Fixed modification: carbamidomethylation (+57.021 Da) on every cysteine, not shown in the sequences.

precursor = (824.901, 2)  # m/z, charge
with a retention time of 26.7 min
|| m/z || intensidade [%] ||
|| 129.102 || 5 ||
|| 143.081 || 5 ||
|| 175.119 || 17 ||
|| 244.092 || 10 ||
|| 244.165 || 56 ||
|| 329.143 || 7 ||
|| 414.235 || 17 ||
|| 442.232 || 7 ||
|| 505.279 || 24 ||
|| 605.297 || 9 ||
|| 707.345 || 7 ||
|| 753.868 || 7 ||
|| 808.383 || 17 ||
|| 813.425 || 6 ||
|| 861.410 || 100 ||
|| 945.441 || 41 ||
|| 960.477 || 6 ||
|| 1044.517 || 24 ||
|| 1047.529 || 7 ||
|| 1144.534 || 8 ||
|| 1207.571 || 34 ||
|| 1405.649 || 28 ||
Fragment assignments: y1-H2O 129.10, b2 143.08, y2 244.17, b4 329.14, a5 414.24, b5 442.23, y4 505.28, b6 605.30, y6 707.35, y13^2 753.87, y7 808.38, y8 945.44, y9 1044.52, b11 1144.53, y10 1207.57, b13 1405.65
Best match: AAEGLYVHTSDFNPK (0.99)
PTMs: none | Formula: C74H109N19O24 | Explained intensity: 67% | Bonds covered: 9 of 14 | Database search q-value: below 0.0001 | Source protein: MIR domain-containing protein (NEZAVI_LOCUS3667, A0A9P0GYY8) | Neutral mass: 1647.787 Da | Stretches of unproven order: E3-G4, S10-D11, F12-N13, P14-K15

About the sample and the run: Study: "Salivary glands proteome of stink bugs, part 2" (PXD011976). Taxonomy: Nezara viridula. The sample: material: salivary glands; sex and stage: mature female; extract: soluble protein extract, trypsin digest. The protease here was trypsin. The spectra were recorded on Q Exactive Plus.